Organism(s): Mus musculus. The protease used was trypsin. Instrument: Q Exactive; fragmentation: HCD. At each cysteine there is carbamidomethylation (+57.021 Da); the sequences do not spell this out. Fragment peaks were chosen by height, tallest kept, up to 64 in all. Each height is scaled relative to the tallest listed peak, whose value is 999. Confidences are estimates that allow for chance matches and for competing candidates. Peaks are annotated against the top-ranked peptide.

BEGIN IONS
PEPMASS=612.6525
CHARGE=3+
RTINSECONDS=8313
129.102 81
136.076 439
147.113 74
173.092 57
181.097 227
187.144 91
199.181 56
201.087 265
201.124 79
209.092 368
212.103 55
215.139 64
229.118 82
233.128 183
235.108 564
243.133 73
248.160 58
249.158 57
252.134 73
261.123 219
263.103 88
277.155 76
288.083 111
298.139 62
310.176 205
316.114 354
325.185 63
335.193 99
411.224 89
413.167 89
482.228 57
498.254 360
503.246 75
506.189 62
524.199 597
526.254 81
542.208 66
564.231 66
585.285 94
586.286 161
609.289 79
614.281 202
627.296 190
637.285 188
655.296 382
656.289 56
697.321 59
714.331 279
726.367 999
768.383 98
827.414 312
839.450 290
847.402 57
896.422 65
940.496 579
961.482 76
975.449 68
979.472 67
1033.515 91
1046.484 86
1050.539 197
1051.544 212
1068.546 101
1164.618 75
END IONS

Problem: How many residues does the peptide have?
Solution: Peptide length = 16 residues.

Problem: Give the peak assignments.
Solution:
147.113: y1
310.176: y2
411.224: y3
498.254: y4
726.367: y6
839.450: y7
940.496: y8
1068.546: y9
298.139: b3
542.208: b5
655.296: b6
768.383: b7
129.102: y1-H2O
1050.539: y9-H2O
1164.618: y10-NH3
209.092: b2-H2O
524.199: b5-H2O
637.285: b6-H2O
979.472: b9-H2O
627.296: a6
173.092: int(AE-CO)
187.144: int(TL-CO)
201.087: int(AE)
201.124: int(DI-CO)
215.139: int(TL)
229.118: int(DI)
316.114: int(AED)
413.167: int(PAED)
526.254: int(PAEDI)
136.076: Imm-Y
1051.544: y9-H2O isotope

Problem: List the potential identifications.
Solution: {"EPAEDILQTLLDSTYK": "probable"}